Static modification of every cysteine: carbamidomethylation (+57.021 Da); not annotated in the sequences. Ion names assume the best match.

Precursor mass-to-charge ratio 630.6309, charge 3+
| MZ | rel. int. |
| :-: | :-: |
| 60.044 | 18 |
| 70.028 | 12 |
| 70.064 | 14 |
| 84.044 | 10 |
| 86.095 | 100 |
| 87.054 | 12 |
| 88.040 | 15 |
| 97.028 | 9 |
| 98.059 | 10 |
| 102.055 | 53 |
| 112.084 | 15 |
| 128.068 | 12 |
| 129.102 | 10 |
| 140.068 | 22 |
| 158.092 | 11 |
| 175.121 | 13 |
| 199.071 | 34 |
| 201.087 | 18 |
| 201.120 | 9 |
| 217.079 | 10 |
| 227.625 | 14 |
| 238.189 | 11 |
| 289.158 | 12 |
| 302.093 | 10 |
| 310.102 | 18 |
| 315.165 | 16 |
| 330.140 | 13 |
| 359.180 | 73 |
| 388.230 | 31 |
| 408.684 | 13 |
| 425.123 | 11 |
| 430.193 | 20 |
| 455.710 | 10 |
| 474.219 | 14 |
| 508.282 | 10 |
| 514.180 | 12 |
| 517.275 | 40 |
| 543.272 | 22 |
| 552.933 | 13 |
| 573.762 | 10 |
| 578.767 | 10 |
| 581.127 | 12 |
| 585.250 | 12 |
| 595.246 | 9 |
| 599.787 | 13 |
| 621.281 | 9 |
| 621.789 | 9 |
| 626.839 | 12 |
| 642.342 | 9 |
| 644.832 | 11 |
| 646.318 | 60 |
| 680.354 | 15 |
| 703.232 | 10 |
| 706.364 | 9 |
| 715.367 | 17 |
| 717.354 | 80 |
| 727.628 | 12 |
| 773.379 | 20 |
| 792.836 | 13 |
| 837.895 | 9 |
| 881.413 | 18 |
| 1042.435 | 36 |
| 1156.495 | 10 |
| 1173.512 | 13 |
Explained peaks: 175.121 y1; 289.158 y2; 388.230 y3; 517.275 y4; 646.318 y5; 717.354 y6; 359.180 y6 2+; 715.367 y13 2+; 217.079 b2; 408.684 b8 2+; 1173.512 b11; 158.092 y1-NH3; 621.789 y11-NH3 2+; 706.364 y13-H2O 2+; 199.071 b2-H2O; 514.180 b5-H2O; 1042.435 b10-H2O; 1156.495 b11-NH3; 792.836 b15-NH3 2+; 102.055 a1; 201.087 AE internal; 315.165 KGE internal; 430.193 KGED internal; 60.044 imm S; 84.044 imm E-H2O; 86.095 imm L/I; 87.054 imm N; 88.040 imm D
Assignment: ESEDAVKGEDIAEEVNR, probability 99%
Chemical formula: C76H124N22O34 | Theoretical neutral mass: 1888.8650 Da | Error: +3.1 ppm | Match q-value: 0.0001 | From protein: HTH domain-containing protein (HFX_1636, I3R532) | Protein positions: 23-39 | Taxon: Haloferax mediterranei | Measured neutral mass: 1888.871 Da

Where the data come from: This one is from Haloferax mediterranei ATCC 33500. Sample conditions: strain: R-4 (ATCC 33500); material: membrane fraction (detergent micelles); genotype: wild type; treatment: anaerobic with 50 mM nitrate (denitrifying); time: 6 days anaerobic incubation; medium: 20% salt water with 0.5% yeast extract; extract: Triton X-100 solubilised membrane proteins; method: reversed-phase peptide LC, positive ESI QTOF, Auto MS/MS. The sample was digested using trypsin. Fragmentation method: CID.